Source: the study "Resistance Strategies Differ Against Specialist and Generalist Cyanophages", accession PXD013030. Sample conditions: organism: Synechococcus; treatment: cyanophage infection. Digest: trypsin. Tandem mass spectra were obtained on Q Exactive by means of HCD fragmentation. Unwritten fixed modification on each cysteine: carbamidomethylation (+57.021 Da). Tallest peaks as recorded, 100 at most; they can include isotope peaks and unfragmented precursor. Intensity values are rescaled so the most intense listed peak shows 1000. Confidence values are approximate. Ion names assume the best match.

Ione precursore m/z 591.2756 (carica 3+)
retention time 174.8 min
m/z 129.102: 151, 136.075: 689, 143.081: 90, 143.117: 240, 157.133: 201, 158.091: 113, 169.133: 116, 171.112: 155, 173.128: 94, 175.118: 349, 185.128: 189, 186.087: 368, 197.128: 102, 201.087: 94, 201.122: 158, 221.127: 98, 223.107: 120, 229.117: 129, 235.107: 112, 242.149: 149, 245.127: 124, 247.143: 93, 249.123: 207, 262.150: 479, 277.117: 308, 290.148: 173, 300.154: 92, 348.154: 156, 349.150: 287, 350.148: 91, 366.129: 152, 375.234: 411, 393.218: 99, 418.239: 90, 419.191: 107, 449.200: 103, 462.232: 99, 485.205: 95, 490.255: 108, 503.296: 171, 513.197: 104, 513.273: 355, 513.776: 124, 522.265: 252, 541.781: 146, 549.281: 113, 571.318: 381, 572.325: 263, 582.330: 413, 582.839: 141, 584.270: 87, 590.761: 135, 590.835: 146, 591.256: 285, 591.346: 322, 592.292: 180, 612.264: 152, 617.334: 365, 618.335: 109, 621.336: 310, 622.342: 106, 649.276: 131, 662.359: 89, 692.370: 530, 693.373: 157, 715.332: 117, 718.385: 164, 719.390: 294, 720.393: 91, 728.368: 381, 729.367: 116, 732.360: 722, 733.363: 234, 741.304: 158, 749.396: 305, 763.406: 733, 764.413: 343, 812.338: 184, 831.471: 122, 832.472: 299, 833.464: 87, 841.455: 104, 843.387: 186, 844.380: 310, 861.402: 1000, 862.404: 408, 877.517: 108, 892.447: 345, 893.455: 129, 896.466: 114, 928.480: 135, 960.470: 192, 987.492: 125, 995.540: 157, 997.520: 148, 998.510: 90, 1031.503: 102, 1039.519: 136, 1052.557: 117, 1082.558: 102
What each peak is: 136.075 = immonium Y | 158.091 = y1-NH3 | 175.118 = y1 | 223.107 = a2 | 262.150 = y2 | 300.154 = internal-VEA | 366.129 = b3 | 375.234 = y3 | 449.200 = internal-SDFV | 503.296 = y4 | 513.197 = b4 | 584.270 = a5 | 612.264 = b5 | 617.334 = y5 | 618.335 = y5 13C | 715.332 = y6-NH3 | 732.360 = y6 | 733.363 = y6 13C | 741.304 = b6 | 812.338 = b7 | 843.387 = y7-H2O | 844.380 = y7-NH3 | 861.402 = y7 | 862.404 = y7 13C | 960.470 = y8 | 1031.503 = y9
Match: YSDFVEAVEDNQISR
Probability: 99%
Monoisotopic mass: 1770.8061 Da
Precursor error: -0.6 ppm
Share of listed intensity explained: 34%
Bonds covered: 12 of 14
Order taken from the database: Y1-D3